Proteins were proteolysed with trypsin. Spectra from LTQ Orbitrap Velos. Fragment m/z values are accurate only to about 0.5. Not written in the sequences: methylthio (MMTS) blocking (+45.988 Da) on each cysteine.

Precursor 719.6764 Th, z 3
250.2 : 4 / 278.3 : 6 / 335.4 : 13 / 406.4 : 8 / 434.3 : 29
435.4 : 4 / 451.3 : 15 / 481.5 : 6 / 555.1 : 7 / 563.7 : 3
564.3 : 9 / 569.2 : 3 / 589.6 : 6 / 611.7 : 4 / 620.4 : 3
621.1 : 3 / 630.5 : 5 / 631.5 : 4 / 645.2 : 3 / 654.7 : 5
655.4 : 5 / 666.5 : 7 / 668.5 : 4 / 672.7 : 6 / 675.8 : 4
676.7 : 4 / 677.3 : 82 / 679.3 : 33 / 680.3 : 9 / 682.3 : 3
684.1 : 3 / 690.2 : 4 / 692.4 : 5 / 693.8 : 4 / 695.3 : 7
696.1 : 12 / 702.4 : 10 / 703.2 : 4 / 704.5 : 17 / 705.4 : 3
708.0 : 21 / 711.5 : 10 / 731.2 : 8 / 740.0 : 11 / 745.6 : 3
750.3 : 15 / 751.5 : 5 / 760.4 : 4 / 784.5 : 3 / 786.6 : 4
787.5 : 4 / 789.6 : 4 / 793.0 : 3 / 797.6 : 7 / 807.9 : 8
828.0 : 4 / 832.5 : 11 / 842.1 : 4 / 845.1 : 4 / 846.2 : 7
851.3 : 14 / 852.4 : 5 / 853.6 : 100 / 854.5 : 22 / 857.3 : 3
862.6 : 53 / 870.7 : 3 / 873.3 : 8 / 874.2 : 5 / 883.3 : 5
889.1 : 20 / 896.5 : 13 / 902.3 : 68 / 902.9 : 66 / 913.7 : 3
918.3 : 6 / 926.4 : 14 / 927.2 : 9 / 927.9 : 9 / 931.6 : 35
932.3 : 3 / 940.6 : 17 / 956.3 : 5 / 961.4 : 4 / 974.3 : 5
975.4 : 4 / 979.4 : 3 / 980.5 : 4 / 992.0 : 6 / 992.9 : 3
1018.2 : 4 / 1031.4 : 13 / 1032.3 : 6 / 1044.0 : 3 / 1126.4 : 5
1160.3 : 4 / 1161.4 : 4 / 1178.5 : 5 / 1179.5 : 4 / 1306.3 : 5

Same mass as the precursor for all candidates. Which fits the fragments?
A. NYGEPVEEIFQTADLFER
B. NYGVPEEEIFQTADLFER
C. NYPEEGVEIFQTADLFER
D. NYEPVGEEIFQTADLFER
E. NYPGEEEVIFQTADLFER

B
Number of matched b and y ions: 17 for A, 19 for B, 17 for C, 16 for D and 16 for E.

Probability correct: 0.99
Peaks accounted for:
| m/z | ion |
|---|---|
| 564.3 | y4 |
| 620.4 | y10++ |
| 679.3 | y5 |
| 680.3 | y5 isotope |
| 704.5 | b12++ |
| 740.0 | b13++ |
| 750.3 | y6 |
| 851.3 | y7 |
| 852.4 | y7 isotope |
| 853.6 | b15++ or y14-H2O++ |
| 862.6 | y14++ |
| 902.9 | y15-H2O++ |
| 918.3 | b8 |
| 931.6 | y16-H2O++ |
| 940.6 | y16++ |
| 961.4 | y8-H2O |
| 979.4 | y8 |
| 1031.4 | b9 |
| 1032.3 | b9 isotope |
| 1178.5 | b10 |
| 1179.5 | b10 isotope |